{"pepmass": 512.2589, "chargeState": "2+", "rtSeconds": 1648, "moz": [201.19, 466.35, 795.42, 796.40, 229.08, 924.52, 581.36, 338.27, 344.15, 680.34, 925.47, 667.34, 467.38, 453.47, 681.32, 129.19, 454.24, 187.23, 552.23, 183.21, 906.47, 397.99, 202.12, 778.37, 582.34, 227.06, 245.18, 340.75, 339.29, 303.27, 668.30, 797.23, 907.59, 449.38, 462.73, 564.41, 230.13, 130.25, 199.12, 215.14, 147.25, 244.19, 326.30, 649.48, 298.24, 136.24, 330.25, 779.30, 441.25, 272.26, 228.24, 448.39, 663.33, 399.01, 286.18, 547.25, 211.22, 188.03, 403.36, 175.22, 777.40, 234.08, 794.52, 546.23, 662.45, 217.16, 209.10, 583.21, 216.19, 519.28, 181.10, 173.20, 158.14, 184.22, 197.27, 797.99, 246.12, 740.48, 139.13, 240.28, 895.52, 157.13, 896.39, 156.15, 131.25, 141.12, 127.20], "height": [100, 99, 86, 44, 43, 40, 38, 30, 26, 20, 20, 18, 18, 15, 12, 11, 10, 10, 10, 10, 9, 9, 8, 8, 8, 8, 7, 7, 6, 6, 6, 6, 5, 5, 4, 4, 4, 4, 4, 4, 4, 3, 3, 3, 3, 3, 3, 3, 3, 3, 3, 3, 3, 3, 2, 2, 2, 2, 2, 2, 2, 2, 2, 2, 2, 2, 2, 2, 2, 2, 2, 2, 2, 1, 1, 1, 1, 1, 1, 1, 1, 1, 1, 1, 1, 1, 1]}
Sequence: VEDVDYRK
ID confidence: very high
Elemental formula: C44H70N12O16; Precursor mass error: -0.0 ppm; Matched intensity: 70%; Bonds covered: 7 of 7; Stretches of unproven order: none
Identified fragments: y1-H2O at 129.19; immonium Y at 136.24; y1 at 147.25; a2 at 201.19; b2-H2O at 211.22; b2 at 229.08; y2-NH3 at 286.18; y2 at 303.27; b3-H2O at 326.30; b3 at 344.15; y3 at 466.35; y3 isotope at 467.38; y4 at 581.36; y4 isotope at 582.34; y5-NH3 at 663.33; y5 at 680.34; y5 isotope at 681.32; y6-H2O at 777.40; y6-NH3 at 778.37; y6-NH3 isotope at 779.30; y6 at 795.42; y6 isotope at 796.40; y7-H2O at 906.47; y7-H2O isotope at 907.59; y7 at 924.52; y7 isotope at 925.47

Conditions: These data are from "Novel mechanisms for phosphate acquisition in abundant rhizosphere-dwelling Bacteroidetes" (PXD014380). Sample species: Flavobacterium sp. 316. Experimental condition: strain: DSM2064 (UW101); treatment: phosphate deplete; dose: 50 µM KH2PO4; medium: Minimal A medium with glucose. Digest: trypsin. Measured on Orbitrap Fusion ETD. Fragments were measured at unit resolution, so match them within 0.5 m/z.